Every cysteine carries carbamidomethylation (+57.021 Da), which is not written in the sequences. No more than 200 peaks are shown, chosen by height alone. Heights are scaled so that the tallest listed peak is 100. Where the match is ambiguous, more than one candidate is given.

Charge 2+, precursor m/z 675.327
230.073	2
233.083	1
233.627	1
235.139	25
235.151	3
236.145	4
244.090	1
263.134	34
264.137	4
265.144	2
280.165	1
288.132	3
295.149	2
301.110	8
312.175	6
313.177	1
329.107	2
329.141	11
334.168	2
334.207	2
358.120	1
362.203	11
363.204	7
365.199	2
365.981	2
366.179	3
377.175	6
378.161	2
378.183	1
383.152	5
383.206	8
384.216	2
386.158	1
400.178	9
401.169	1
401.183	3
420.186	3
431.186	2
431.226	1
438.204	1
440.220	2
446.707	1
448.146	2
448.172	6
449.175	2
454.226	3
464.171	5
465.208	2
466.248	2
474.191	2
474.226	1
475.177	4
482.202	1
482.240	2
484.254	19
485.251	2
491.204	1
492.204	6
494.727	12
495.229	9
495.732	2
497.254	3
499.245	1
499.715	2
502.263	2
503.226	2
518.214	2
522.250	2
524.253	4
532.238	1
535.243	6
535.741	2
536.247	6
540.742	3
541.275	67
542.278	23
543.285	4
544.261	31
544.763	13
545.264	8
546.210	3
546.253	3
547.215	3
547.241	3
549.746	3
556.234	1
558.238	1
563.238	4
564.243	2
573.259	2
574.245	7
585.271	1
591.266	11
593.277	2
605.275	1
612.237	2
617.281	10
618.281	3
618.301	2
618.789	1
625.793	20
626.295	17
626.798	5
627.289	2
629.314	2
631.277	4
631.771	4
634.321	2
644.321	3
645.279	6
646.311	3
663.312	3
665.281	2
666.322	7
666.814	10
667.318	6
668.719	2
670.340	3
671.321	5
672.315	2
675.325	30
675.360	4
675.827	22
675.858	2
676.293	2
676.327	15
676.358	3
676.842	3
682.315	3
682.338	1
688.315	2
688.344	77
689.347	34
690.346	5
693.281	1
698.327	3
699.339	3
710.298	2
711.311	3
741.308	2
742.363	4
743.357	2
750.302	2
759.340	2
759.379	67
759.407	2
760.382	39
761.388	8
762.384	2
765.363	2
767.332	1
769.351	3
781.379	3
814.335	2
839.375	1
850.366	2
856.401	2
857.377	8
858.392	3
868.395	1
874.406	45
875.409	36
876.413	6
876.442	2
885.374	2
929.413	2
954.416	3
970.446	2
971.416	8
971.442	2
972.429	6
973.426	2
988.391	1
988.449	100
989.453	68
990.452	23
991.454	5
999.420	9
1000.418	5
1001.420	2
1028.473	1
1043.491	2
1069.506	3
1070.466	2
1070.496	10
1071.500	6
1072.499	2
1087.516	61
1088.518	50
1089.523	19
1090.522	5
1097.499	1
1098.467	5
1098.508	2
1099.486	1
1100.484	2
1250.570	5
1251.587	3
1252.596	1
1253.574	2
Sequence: VYVNDAFGTAHR, probability 99%
Mods: none
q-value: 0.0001
Specificity: one end was not made by the enzyme
Peak annotations: 988.449 (y9+); 688.344 (y6+); 989.453 (y9+ isotope); 541.275 (y5+); 759.379 (y7+); 1087.516 (y10+); 1088.518 (y10+ isotope); 874.406 (y8+); 760.382 (y7+ isotope); 875.409 (y8+ isotope); 263.134 (b2+); 689.347 (y6+ isotope); 544.261 (y10++); 675.325 (parent++); 235.139 (a2+); 542.278 (y5+ isotope); 990.452 (y9+ 2nd isotope); 675.827 (parent++ isotope); 625.793 (y11++); 1089.523 (y10+ 2nd isotope); 484.254 (y4+); 626.295 (y11++ isotope); 676.327 (parent++ 2nd isotope); 544.763 (y10++ isotope); 494.727 (y9++); 362.203 (b3+); 329.141 (internal VND); 591.266 (b5+); 617.281 (y11-NH3++); 666.814 (parent-NH3++); 1070.496 (y10-NH3+); 400.178 (internal VNDA); 495.229 (y9++ isotope); 857.377 (y8-NH3+); 971.416 (y9-NH3+); 301.110 (internal NDA); 761.388 (y7+ 2nd isotope); 545.264 (y10++ 2nd isotope); 383.206 (y3+); 574.245 (b5-NH3+); 666.322 (parent-H2O++); 876.413 (y8+ 2nd isotope); 667.318 (parent-NH3++ isotope); 377.175 (internal YVN); 312.175 (y2+); 1071.500 (y10-NH3+ isotope); 492.204 (internal YVND); 645.279 (b6-NH3+); 690.346 (y6+ 2nd isotope); 991.454 (y9+ 3rd isotope); 671.321 (y6-NH3+); 1250.570 (y11+); 1090.522 (y10+ 3rd isotope); 626.798 (y11++ 2nd isotope); 264.137 (b2+ isotope); 236.145 (a2+ isotope); 742.363 (y7-NH3+); 524.253 (y5-NH3+); 543.285 (y5+ 2nd isotope); 670.340 (y6-H2O+); 1069.506 (y10-H2O+); 401.183 (internal VNDA isotope); 366.179 (y3-NH3+); 295.149 (y2-NH3+); 856.401 (y8-H2O+); 334.207 (a3+); 1072.499 (y10-NH3+ 2nd isotope); 365.199 (y3-H2O+); 495.732 (y9++ 2nd isotope); 230.073 (internal ND); 970.446 (y9-H2O+); 466.248 (y4-H2O+); 573.259 (b5-H2O+); 265.144 (b2+ 2nd isotope); 313.177 (y2+ isotope)

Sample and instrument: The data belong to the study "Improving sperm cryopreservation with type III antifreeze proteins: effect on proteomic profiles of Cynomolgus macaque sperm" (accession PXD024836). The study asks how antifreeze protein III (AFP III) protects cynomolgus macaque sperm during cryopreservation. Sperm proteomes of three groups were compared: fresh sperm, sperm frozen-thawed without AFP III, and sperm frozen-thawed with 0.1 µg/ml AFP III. Conditions of this sample: organism: Macaca fascicularis; material: sperm. Peptides were produced with trypsin as the protease. MS instrument: timsTOF Pro.